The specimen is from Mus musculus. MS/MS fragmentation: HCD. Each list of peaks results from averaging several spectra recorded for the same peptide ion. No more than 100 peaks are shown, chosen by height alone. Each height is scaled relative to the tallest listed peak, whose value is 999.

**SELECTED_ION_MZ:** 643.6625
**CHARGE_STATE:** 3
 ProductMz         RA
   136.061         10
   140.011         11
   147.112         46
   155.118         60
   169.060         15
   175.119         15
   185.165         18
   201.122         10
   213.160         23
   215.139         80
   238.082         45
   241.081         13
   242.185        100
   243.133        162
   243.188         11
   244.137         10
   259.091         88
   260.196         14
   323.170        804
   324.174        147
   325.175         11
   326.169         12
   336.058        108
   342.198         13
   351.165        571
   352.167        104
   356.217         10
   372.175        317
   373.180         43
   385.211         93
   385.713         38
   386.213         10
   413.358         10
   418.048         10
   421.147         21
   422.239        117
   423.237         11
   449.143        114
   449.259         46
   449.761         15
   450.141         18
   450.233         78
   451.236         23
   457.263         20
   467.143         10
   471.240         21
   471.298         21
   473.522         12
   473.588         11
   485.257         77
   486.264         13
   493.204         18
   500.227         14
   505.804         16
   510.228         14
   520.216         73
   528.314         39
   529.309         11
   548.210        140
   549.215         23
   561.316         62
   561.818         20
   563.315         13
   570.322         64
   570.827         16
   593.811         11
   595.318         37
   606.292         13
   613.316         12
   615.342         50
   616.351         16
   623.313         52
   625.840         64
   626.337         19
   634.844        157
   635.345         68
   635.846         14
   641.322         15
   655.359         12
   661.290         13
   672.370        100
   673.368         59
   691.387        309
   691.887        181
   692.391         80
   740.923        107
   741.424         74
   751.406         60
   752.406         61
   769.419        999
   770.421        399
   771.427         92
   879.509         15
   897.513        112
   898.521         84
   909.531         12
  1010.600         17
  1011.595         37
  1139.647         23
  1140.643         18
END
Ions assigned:
mz,ion
147.11,y1 +K
260.20,y2 +L
471.30,y4 +PN
528.31,y5 +G
615.34,y6 +S
672.37,y7 +G
769.42,y8 +P
385.21,y8(2+)
897.51,y9 +K
449.26,y9(2+)
1010.60,y10 +L
505.80,y10(2+)
1139.65,y11 +E
570.32,y11(2+)
634.84,y12(2+) +E
691.39,y13(2+) +L
740.92,y14(2+) +V
169.06,b2 +Q[Gln->pyro-Glu]G
336.06,b3 +S[Phospho]
449.14,b4 +L
548.21,b5 +V
661.29,b6 +L
242.19,y2-H2O
751.41,y8-H2O
879.51,y9-H2O
561.32,y11-H2O(2+)
625.84,y12-H2O(2+)
238.08,b3-H3PO4
351.17,b4-H3PO4
450.23,b5-H3PO4
563.32,b6-H3PO4
421.15,a4
520.22,a5
185.17,int(LV-CO)
213.16,int(LV)
215.14,int(LE-CO)
241.08,int(EE-H2O)
243.13,int(LE)
259.09,int(EE)
342.20,int(VLE)
372.18,int(LEE)
471.24,int(VLEE)
485.26,int(LEEL)
510.23,int(PGSGPN)
243.19,y2-H2O M+1
244.14,int(LE) M+1
352.17,b4-H3PO4 M+1
373.18,int(LEE) M+1
385.71,y8(2+) M+1
386.21,y8(2+) M+2
449.76,y9(2+) M+1
450.14,b4 M+1
451.24,b5-H3PO4 M+1
486.26,int(LEEL) M+1
529.31,y5 M+1
549.22,b5 M+1
561.82,y11-H2O(2+) M+1
570.83,y11(2+) M+1
616.35,y6 M+1
626.34,y12-H2O(2+) M+1
635.35,y12(2+) M+1
635.85,y12(2+) M+2
673.37,y7 M+1
691.89,y13(2+) M+1
692.39,y13(2+) M+2
741.42,y14(2+) M+1
770.42,y8 M+1
771.43,y8 M+2
898.52,y9 M+1
1140.64,y11 M+1
Sequence: Q[Gln->pyro-Glu]GS[Phospho]LVLEELKPGSGPNLK
Assignment confidence: very strong, 99%
Alternative assignments: none close
Molecular formula: C82H138N21O30P | Calculated monoisotopic mass: 1927.9656 Da | Backbone bonds with an ion: 15 of 17 | Protein's organism: Mus musculus